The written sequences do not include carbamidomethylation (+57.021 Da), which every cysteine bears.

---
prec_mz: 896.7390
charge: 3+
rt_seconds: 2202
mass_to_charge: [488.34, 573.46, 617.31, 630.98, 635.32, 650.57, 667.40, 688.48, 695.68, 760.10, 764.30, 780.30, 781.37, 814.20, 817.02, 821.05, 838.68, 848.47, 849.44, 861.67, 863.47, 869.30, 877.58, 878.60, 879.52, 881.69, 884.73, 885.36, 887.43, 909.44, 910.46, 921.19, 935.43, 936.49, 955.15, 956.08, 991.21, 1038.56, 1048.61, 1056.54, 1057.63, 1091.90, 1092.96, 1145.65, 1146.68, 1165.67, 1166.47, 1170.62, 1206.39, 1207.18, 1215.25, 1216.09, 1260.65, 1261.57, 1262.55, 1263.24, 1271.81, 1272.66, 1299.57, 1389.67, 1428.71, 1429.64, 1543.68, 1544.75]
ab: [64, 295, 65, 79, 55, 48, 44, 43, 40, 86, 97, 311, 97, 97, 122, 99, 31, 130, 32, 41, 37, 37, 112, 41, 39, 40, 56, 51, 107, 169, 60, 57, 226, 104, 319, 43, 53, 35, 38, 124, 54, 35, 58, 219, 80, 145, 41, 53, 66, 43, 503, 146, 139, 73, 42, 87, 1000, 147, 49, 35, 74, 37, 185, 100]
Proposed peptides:
1. IAGDM(ox)YIEFNEEDPLSCAEEVIK | 0.99
PTMs: oxidation on M5; Chemical formula: C116H178N26O43S2; Explained intensity: 78%; Bond coverage: 17 of 22; Measured neutral mass: 2687.195 Da
Marked peaks: [(488.34, "y4"), (617.31, "y5"), (688.48, "y6"), (848.47, "y7"), (935.43, "y8"), (1048.61, "y9"), (1145.65, "y10"), (573.46, "y10++"), (1260.65, "y11"), (630.98, "y11++"), (1389.67, "y12"), (760.10, "y13++"), (817.02, "y14++"), (955.15, "y16++"), (667.40, "b6"), (780.30, "b7"), (909.44, "b8"), (1056.54, "b9"), (1170.62, "b10"), (1299.57, "b11"), (650.57, "b11++"), (1428.71, "b12"), (1543.68, "b13"), (821.05, "b14++"), (877.58, "b15++"), (921.19, "b16++"), (1165.67, "b20++"), (1215.25, "b21++"), (1271.81, "b22++"), (1038.56, "b9-H2O"), (781.37, "b7 isotope"), (849.44, "y7 isotope"), (910.46, "b8 isotope"), (936.49, "y8 isotope"), (1057.63, "b9 isotope"), (1146.68, "y10 isotope"), (1261.57, "y11 isotope"), (1429.64, "b12 isotope"), (1544.75, "b13 isotope")]

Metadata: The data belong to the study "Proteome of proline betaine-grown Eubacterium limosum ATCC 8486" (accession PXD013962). This sample is of Eubacterium limosum origin. Recorded for this sample: strain: ATCC 8486; material: cells; medium: defined medium with 50 mM proline betaine; treatment: growth substrate proline betaine. The proteins had been digested by trypsin. The experiment used Orbitrap Fusion as its mass spectrometer. MS2 resolution: low (0.5 m/z tolerance).